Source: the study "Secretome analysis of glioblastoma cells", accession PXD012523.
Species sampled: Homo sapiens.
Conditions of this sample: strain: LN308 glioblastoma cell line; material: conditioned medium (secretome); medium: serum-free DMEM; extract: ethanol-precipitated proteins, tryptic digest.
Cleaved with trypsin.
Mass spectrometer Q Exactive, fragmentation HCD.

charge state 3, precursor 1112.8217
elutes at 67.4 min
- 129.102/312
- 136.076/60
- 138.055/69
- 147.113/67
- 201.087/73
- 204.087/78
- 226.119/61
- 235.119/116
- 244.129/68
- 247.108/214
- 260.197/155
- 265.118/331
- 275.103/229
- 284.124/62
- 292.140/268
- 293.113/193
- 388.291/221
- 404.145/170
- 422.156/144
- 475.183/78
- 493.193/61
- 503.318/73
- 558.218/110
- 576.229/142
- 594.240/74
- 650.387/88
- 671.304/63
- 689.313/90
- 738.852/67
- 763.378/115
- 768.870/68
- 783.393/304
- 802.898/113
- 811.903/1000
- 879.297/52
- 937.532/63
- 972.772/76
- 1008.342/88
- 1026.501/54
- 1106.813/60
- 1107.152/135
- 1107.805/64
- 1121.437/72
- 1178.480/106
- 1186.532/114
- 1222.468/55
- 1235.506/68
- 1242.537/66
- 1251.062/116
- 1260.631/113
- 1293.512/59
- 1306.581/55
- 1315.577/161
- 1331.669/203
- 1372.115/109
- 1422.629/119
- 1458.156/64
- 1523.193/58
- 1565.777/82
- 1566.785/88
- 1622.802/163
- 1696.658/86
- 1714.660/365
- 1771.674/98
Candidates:
  EYEATLEEC[+57.0215]C[+57.0215]AKDDPH[+57.0215]AC[+57.0215]YSTVFDKLK	more likely than not
Precursor neutral mass: 3335.443 Da
Marked peaks: {"y13++": 811.90, "b14": 1714.66, "a2": 265.12, "y1-H2O": 129.10, "PH[+57.0215] internal": 292.14, "b2-H2O": 275.10, "y3": 388.29, "y11": 1331.67, "b2": 293.11, "b3-H2O": 404.15, "y13": 1622.80, "y21++": 1315.58, "y2": 260.20, "b3": 422.16, "b5-H2O": 576.23, "prec-NH3+++": 1107.15, "y23++": 1422.63, "y12++": 763.38, "y19++": 1186.53, "y13-H2O++": 802.90, "y10": 1260.63, "y22++": 1372.12, "b6-H2O": 689.31, "y5": 650.39, "b14-H2O": 1696.66, "b4-H2O": 475.18, "b5": 594.24, "y4": 503.32, "EA internal": 201.09, "KD internal": 244.13, "y1": 147.11, "y20-NH3++": 1242.54, "y24++": 1458.16, "y8": 937.53, "b4": 493.19, "prec-H2O+++": 1106.81, "Y immonium": 136.08, "y17++": 1026.50}